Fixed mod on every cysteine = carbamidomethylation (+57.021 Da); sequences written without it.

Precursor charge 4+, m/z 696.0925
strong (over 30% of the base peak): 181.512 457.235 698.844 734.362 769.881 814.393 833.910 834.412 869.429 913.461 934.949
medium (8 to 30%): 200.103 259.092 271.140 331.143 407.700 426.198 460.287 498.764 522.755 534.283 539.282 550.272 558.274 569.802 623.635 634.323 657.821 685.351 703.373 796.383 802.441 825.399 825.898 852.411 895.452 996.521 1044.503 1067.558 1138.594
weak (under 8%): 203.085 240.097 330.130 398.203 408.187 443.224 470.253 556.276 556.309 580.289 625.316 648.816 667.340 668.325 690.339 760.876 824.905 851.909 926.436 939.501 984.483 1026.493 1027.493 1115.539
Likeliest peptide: QQSVLEEVMAQAAEEAAGHVNELTAR [99%]
Chemical formula: C115H189N35O43S; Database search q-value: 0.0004; From protein: Uncharacterized protein (CHLRE_18g749797v5, A0A2K3CNK3); Residues: 930-955; Species: Chlamydomonas reinhardtii
Fragment annotation: {"734.362": "y14(2+)", "769.881": "y15(2+)", "869.429": "y17(2+)", "834.412": "y16(2+)+i", "934.949": "y18(2+)", "814.393": "b7", "833.910": "y16(2+)", "913.461": "b8", "698.844": "y13(2+)", "825.898": "y16-17(2+)+i", "996.521": "y9", "825.399": "y16-17(2+)", "703.373": "y6", "200.103": "AQ internal", "634.323": "y12(2+)", "796.383": "b7-18", "895.452": "b8-18", "331.143": "MAQ internal", "534.283": "y10(2+)", "498.764": "y9(2+)", "569.802": "y11(2+)", "802.441": "y7", "623.635": "y18(3+)", "1044.503": "b9", "426.198": "b4-17", "685.351": "b6", "259.092": "EE internal", "539.282": "b5-17", "460.287": "y4", "1138.594": "y11", "271.140": "AQA internal", "1067.558": "y10", "939.501": "y8", "824.905": "y16-18(2+)", "556.309": "b5", "667.340": "b6-18", "1027.493": "b9-18+i", "1026.493": "b9-18", "203.085": "MA internal", "984.483": "y19(2+)", "625.316": "y12-18(2+)", "1115.539": "b10", "668.325": "b6-17", "556.276": "y16(3+)", "926.436": "y18-17(2+)", "760.876": "y15-18(2+)", "443.224": "b4", "240.097": "b2-17", "330.130": "AEE internal", "470.253": "y8(2+)"}

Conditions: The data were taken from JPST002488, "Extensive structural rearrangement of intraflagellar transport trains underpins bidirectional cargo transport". Sample organism: Chlamydomonas reinhardtii. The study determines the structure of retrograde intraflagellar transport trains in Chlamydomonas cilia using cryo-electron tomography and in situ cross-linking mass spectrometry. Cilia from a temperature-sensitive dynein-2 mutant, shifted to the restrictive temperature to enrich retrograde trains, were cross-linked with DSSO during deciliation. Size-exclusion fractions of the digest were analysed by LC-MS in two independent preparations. Recorded for this sample: strain: CC-4422 (dhc1b-3, mt+); genotype: dhc1b-3 temperature-sensitive dynein-2 heavy chain mutant; material: cilia; treatment: 34 °C for 10 hours, in situ DSSO cross-linking; medium: Tris-acetate-phosphate (TAP); extract: DSSO cross-linked peptides, size exclusion chromatography fraction; fraction: SEC A4. Protein cleavage by trypsin. The mass spectrometer used for acquisition was Orbitrap Eclipse.